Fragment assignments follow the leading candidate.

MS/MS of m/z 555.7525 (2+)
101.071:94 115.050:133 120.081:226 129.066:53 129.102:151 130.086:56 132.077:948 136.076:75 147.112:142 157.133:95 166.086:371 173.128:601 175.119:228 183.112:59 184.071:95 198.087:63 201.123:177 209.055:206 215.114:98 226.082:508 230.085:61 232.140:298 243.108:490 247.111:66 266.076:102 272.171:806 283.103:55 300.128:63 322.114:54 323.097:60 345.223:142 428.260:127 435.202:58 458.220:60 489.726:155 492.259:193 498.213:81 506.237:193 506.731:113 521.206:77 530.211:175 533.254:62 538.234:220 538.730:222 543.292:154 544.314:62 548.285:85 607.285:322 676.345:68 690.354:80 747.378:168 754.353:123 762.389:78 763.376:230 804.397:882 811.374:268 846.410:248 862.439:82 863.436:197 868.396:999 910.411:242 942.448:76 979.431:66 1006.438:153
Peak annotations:
- y1 +R, 175.12
- y2 +G, 232.14
- y3 +L, 345.22
- y4 +M(ox), 492.26
- y5 +D, 607.29
- y6 +F, 754.35
- y7 +G, 811.37
- y8 +G, 868.40
- b2 +NQ, 243.11
- b3 +G, 300.13
- y4-CH4SO, 428.26
- y6-CH4SO, 690.35
- y7-CH4SO, 747.38
- y8-CH4SO, 804.40
- y9-NH3, 979.43
- y9-H2O 2+, 489.73
- b2-NH3, 226.08
- b3-NH3, 283.10
- a2, 215.11
- immonium Q, 101.07
- immonium F, 120.08
Proposed peptide: NQGGFDM(ox)LGR
P(correct): 0.99
Mods: oxidation on M7 | Monoisotopic mass: 1109.4924 Da | Error: -1.8 ppm | Organism: Marchantia polymorpha | Observed mass: 1109.490 Da | Residues the ladder does not order: N1-Q2

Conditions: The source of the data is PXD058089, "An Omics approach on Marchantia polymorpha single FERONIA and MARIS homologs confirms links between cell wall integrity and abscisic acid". Taxon: Marchantia polymorpha. Experimental condition: run type: fraction series; material: thallus with rhizoids; pooled conditions: Tak-1, Tak-2, Mpfer-1, Mpmri-1; extract: strong cation exchange fractionation; fraction: SCX fraction 5. Enzyme used for proteolysis: trypsin. Fragment spectra were generated by HCD and measured on Q Exactive Plus.